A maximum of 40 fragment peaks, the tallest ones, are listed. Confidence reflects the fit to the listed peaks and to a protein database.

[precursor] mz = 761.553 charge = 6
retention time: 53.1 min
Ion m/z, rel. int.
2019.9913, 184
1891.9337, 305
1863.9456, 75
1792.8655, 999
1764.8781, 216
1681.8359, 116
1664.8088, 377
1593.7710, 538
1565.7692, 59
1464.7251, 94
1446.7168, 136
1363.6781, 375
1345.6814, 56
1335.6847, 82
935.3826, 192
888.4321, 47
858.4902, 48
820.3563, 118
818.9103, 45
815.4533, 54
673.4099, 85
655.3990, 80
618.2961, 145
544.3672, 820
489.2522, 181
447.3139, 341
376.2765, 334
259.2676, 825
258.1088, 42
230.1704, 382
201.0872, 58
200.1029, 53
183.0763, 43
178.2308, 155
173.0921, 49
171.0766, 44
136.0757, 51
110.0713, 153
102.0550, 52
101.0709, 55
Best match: [+229.1629]-GSDESDDAK[+229.1629]TEAQVQSTAEAGQDVAK[+229.1629]EEQAQEPAK[+229.1629]
Certainty: 0.90
Calculated mass: 4563.2872 Da | Intensity explained: 80% | Source protein: Dihydrolipoyllysine-residue acetyltransferase component of pyruvate dehydrogenase complex (pdhC, P21883) | Taxon: Bacillus subtilis | Observed mass: 4563.274 Da
Matched peaks:
ion	m/z
y1	376.2765
y2	447.3139
y3	544.3672
y4	673.4099
b3	489.2522
b4	618.2961
b6	820.3563
b7	935.3826
b9	1363.6781
b10	1464.7251
b11	1593.7710
b12	1664.8088
b13	1792.8655
b14	1891.9337
b15	2019.9913
y4-18	655.3990
b10-18	1446.7168
a9	1335.6847
a11	1565.7692
a13	1764.8781
a14	1863.9456
internal TA	173.0921
internal EA-18	183.0763
internal AQ	200.1029
internal EA	201.0872
internal EQ	258.1088
Q immonium	101.0709
E immonium	102.0550
intact tag	230.1704

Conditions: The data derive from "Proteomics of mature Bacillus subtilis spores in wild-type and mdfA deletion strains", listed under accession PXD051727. Organism: Bacillus subtilis PY79. The sample: strain: PY79; material: mature spores; extract: high pH reversed-phase peptide fraction; fraction: 1. The proteins had been digested by trypsin. Spectra were acquired on Orbitrap Fusion.